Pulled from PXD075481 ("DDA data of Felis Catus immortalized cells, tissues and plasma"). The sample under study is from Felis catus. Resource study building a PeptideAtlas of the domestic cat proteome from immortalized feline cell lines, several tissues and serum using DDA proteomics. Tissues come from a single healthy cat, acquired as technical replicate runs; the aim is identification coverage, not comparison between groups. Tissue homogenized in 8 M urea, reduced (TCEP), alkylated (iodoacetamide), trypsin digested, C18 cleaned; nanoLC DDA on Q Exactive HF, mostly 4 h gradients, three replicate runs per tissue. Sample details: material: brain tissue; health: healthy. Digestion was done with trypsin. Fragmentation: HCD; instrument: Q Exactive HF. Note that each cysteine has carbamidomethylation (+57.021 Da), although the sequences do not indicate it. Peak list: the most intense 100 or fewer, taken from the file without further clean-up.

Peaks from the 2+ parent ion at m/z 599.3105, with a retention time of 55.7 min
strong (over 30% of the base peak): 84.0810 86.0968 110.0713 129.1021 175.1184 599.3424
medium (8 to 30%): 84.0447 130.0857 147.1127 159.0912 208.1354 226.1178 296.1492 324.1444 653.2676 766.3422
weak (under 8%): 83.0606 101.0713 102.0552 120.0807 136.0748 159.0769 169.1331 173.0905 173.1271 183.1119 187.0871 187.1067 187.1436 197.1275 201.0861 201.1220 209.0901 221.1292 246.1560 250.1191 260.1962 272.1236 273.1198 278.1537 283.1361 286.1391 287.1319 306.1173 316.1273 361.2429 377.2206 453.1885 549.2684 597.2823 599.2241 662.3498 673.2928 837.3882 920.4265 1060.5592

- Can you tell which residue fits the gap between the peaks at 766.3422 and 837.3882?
  Gap of 71.0460 observed, consistent with residue mass 71.0371 for alanine (A).

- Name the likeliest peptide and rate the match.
  HWEAELATLK
Chance of being right: 0.99

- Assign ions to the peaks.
  - 84.0447: immonium E-H2O
- 84.0810: immonium K-NH3
- 86.0968: immonium L/I
- 102.0552: immonium E
- 110.0713: immonium H
- 129.1021: y1-H2O
- 130.0857: y1-NH3
- 147.1127: y1
- 159.0912: immonium W
- 173.0905: int AT
- 201.0861: int EA
- 260.1962: y2
- 296.1492: a2
- 316.1273: int WE
- 324.1444: b2
- 361.2429: y3
- 453.1885: b3
- 653.2676: b5
- 766.3422: b6
- 837.3882: b7
- 920.4265: b8-H2O
- 1060.5592: y9